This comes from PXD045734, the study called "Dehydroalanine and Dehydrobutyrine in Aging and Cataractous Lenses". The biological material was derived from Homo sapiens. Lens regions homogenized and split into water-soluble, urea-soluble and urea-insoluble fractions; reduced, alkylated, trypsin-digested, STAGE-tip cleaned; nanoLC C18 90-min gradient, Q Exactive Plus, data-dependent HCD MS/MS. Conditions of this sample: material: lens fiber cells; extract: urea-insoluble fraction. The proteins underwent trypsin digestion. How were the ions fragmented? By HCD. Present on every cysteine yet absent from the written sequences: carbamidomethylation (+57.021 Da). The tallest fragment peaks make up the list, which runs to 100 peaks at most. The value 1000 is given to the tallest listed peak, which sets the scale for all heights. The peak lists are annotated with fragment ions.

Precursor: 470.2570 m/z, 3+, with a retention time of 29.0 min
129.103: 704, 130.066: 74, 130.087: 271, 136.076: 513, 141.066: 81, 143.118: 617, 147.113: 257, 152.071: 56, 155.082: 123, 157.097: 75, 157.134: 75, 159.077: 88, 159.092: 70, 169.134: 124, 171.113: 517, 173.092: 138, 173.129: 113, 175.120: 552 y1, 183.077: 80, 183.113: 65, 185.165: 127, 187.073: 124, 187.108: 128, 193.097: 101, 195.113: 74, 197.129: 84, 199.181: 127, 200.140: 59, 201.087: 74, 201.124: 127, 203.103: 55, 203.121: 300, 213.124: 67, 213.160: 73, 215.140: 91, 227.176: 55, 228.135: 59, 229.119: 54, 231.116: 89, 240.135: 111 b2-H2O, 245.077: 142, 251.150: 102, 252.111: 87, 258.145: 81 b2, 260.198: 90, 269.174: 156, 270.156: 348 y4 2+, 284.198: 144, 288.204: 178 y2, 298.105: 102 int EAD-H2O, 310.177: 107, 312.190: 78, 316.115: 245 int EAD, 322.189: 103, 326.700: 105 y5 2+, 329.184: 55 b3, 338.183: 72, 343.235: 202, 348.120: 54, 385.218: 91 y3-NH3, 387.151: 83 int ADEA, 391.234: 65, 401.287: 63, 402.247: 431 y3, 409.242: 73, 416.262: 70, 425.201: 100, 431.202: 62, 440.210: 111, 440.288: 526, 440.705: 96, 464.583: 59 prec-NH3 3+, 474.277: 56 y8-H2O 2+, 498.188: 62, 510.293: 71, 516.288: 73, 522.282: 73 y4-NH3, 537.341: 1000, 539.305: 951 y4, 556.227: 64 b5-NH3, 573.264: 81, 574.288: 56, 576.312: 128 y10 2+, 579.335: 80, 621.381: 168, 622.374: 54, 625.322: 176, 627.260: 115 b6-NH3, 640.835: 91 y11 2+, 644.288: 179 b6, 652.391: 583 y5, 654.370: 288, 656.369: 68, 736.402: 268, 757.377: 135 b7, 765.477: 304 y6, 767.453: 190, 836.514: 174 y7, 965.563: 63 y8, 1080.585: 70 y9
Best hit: KEADEALLHNLR
Match probability: 99%
Molecular formula: C60H101N19O20
Backbone bonds with an ion: 11 of 11
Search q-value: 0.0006
Species: Homo sapiens
Observed mass: 1407.749 Da
Specificity: one end was not made by the enzyme
Order not fixed by the main ion series: none